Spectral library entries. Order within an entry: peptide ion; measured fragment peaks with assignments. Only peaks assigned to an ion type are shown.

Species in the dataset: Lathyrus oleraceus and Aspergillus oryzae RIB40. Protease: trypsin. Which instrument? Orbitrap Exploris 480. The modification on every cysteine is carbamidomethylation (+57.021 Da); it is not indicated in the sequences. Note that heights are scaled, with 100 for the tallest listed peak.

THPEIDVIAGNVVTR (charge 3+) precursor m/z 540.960
175.119 [9] y1; 233.112 [11] b4(2+); 239.114 [23] b2; 276.170 [13] y2; 375.236 [28] y3
414.235 [93] internal-NVVT; 455.216 [31] internal-PEID; 465.212 [18] b4; 554.284 [14] internal-PEIDV; 588.349 [11] y5
645.372 [78] y6; 693.319 [51] b6; 716.410 [100] y7; 792.390 [90] b7; 829.487 [22] y8
905.476 [16] b8
Posterior probability: 99%